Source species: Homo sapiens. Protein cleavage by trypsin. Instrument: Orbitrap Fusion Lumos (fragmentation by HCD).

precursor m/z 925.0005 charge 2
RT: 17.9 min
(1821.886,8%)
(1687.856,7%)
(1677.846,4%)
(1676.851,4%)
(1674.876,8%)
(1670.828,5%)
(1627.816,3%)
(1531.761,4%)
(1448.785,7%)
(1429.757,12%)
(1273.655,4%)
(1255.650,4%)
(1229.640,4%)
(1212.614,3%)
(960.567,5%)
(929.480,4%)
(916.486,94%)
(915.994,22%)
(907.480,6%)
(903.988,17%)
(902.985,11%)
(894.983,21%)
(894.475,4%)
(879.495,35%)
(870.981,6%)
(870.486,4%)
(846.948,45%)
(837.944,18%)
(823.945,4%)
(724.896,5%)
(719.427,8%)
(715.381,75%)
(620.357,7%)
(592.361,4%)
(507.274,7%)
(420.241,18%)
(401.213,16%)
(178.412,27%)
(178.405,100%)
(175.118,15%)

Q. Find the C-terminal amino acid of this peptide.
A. R = arginine.

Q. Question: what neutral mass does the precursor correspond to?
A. (m/z − 1.00728) × 2 = 1847.986 Da.

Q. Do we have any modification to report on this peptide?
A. Yes. Present: a TMTpro tag on the N-terminus and carbamidomethylation on C7.

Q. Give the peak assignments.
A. y1 +R = 175.118, y3 +PE = 401.213, y10 = 1229.640, y12 +SI = 1429.757, y12²⁺ = 715.381, b1 +[TMTpro]-D = 420.241, b2 +S = 507.274, b3 +I = 620.357, b4 +V = 719.427, b6 +QL = 960.567, b10 = 1448.785, b10²⁺ = 724.896, b12 +PE = 1674.876, b12²⁺ = 837.944, y10-NH3 = 1212.614, a3 = 592.361, precursor-H2O²⁺ = 915.994, precursor-NH3²⁺ = 916.486

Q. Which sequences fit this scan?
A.
1. [TMTpro]-DSIVQLC[Carbamidomethyl]TARPER - almost certain, 99%

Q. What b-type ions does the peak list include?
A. b1, b2, b3, b4, b6, b10 and b12.

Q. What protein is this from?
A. cAMP-dependent protein kinase type I-alpha regulatory subunit (PRKAR1A, P10644), residues 33 to 45.